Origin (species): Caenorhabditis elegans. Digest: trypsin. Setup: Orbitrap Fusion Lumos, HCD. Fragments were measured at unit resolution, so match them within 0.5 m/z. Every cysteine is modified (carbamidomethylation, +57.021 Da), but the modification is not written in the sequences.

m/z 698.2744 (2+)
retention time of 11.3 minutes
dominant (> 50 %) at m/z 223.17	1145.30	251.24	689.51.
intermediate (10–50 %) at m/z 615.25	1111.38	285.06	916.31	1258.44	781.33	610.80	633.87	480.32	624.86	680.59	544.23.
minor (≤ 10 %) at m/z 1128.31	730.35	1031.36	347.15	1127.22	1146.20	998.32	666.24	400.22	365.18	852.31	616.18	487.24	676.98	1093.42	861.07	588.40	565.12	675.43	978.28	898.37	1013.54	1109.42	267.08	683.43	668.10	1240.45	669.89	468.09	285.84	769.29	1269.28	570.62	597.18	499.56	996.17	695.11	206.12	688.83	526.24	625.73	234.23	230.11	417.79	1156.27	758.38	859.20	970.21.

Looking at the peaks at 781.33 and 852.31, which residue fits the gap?
The separation is 70.98, consistent with alanine (A) at residue mass 71.04.

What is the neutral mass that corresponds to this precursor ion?
Result 1394.534 Da; calc: (m/z − 1.00728) × 2.

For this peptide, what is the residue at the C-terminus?
That is glutamate (E).

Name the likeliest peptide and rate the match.
HINDGEDAGSDHE, 0.99

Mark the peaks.
223.17 a2; 251.24 b2; 267.08 y2-H2O; 285.06 y2; 347.15 b3-H2O; 365.18 b3; 400.22 y3; 480.32 b4; 487.24 y4; 526.24 y5-H2O; 544.23 y5; 597.18 y6-H2O; 615.25 y6; 616.18 y6 M+1; 624.86 b12^2; 666.24 b6; 689.51 precursor-H2O^2; 730.35 y7; 781.33 b7; 852.31 b8; 859.20 y8; 898.37 y9-H2O; 916.31 y9; 978.28 b10-H2O; 1031.36 y10; 1093.42 b11-H2O; 1111.38 b11; 1128.31 y11-NH3; 1145.30 y11; 1146.20 y11 M+1; 1240.45 y12-H2O; 1258.44 y12

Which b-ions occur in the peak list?
b2, b3, b4, b6, b7, b8, b11 and b12.

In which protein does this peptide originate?
Large ribosomal subunit protein eL22 (rpl-22, P52819), residues 118 to 130.

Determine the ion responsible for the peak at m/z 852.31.
Identity of m/z 852.31: b8 - the first 8 residues (HINDGEDA), charge 1+.

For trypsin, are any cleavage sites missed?
No missed cleavages.